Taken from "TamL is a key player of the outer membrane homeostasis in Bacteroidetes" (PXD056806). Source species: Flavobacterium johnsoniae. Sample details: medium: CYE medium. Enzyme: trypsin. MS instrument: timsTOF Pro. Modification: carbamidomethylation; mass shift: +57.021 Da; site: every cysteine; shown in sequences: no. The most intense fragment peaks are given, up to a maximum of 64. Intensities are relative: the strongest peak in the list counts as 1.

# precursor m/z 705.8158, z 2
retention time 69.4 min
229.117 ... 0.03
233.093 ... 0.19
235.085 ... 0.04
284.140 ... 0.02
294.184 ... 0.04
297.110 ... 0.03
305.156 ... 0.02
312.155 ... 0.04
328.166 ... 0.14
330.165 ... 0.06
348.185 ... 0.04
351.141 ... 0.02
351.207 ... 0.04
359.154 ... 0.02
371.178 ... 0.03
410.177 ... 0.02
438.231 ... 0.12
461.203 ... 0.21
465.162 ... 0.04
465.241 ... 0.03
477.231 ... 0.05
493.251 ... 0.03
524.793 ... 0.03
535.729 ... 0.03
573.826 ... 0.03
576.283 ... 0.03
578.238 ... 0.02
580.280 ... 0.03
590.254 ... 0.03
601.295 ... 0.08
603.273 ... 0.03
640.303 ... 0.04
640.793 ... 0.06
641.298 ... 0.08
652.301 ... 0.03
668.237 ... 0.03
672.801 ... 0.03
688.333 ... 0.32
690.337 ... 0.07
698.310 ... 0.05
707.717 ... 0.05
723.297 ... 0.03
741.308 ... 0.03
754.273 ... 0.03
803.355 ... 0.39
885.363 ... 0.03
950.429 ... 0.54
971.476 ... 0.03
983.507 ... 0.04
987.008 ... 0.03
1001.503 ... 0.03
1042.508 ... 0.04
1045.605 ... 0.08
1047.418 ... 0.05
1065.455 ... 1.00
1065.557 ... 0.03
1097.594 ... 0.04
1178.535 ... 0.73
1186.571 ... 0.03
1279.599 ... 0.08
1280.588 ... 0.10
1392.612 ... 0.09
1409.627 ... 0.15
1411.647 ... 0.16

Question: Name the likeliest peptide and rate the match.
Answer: MTIDFDSYSGFK
Conf.: 99%
Alternative assignments: none

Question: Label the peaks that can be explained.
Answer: {"int(ID)": 229.117, "b2+": 233.093, "y2+": 294.184, "int(TID-H2O)": 312.155, "b3-H2O+": 328.166, "int(TID)": 330.165, "y3+": 351.207, "y4+": 438.231, "b4+": 461.203, "int(DFDS)": 465.162, "int(TIDF)": 477.231, "b5-H2O+": 590.254, "y5+": 601.295, "y11++": 640.303, "y6+": 688.333, "b6+": 723.297, "y7+": 803.355, "y8+": 950.429, "y9+": 1065.455, "y10+": 1178.535, "y11+": 1279.599}

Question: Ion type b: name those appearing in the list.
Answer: b2, b4 and b6.

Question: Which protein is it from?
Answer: TonB-linked outer membrane protein, SusC/RagA family (SAMN05444388_10450, A0A1M5M556), residues 230 to 241.